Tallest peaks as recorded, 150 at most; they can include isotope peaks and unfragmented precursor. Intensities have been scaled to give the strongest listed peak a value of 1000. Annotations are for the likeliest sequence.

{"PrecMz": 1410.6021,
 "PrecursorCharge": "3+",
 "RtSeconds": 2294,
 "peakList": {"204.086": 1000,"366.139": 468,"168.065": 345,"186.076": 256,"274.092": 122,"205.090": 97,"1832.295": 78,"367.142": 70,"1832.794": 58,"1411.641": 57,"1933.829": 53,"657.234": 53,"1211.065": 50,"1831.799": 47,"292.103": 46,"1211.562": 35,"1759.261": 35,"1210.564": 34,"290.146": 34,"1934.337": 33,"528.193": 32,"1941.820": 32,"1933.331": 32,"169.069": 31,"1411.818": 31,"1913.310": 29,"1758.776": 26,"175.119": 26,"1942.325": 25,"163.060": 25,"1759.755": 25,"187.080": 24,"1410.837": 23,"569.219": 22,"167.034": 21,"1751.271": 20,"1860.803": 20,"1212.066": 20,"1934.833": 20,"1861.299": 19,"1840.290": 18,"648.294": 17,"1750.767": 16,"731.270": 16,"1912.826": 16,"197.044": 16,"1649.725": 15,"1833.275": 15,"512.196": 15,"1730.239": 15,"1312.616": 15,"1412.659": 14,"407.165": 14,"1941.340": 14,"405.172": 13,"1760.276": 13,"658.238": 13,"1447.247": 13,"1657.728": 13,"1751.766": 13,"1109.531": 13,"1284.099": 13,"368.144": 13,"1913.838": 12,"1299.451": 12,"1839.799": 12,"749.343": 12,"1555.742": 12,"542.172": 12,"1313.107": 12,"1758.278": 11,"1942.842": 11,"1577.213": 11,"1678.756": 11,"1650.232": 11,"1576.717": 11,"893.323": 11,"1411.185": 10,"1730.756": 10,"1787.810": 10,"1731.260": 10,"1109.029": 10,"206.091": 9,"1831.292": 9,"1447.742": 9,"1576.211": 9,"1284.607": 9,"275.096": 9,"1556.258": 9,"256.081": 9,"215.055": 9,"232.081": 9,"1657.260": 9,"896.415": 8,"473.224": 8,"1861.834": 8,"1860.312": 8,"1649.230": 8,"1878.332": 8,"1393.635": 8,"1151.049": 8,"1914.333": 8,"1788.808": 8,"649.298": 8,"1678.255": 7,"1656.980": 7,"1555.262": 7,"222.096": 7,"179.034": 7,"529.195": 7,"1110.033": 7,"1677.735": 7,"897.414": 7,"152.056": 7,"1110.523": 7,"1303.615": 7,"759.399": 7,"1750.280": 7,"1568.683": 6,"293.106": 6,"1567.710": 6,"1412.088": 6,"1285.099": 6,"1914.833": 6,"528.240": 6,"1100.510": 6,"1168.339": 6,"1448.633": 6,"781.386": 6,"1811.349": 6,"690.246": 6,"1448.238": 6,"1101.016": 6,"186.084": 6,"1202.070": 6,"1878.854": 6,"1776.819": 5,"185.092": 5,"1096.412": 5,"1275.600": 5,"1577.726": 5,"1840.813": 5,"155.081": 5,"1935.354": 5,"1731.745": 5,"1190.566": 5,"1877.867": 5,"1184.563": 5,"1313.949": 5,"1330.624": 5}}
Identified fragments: none made
Candidate peptides: no peptide assigned
Measured neutral mass: 4228.784 Da

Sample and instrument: Digestion of the proteins employed trypsin. Peptide fragmentation: HCD.